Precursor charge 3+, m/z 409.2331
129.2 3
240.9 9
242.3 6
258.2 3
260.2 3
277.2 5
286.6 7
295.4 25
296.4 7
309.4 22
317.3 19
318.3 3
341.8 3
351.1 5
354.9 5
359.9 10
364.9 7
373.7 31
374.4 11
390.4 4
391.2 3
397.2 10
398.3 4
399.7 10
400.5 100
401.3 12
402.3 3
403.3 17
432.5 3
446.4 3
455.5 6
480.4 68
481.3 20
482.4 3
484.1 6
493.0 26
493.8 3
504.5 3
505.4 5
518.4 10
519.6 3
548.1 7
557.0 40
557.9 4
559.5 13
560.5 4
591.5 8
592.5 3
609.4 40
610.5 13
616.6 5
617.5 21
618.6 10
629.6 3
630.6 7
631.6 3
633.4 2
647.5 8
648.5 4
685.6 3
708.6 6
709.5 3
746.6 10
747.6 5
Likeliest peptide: LKFEVEYGLK (confidence 0.99)
Calculated monoisotopic mass: 1224.6754 Da
Precursor error: +1.7 ppm
Intensity explained: 51%
Observed mass: 1224.677 Da
Order not fixed by the main ion series: F3-E4, G8-K10
What each peak is:
317.3,y3 +GLK
480.4,y4 +Y
240.9,y4^2+
609.4,y5 +E
708.6,y6 +V
354.9,y6^2+
493.0,y8^2+ +FE
557.0,y9^2+ +K
518.4,b4
617.5,b5 +V
309.4,b5^2+
746.6,b6 +E
373.7,b6^2+
129.2,y1-H2O
591.5,y5-H2O
481.3,y4 iso1
592.5,y5-H2O iso1
610.5,y5 iso1
618.6,b5 iso1
709.5,y6 iso1
747.6,b6 iso1

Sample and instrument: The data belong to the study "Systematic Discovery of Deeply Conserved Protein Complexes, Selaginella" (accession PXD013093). Biological source: Selaginella moellendorffii. Recorded for this sample: run type: fraction series; material: green tissue; extract: native protein extract, size exclusion chromatography; fraction: SEC fraction 20. Digestion enzyme: trypsin. Instrument | Orbitrap Fusion Lumos. Fragment masses are of low resolution, good to about 0.5 m/z.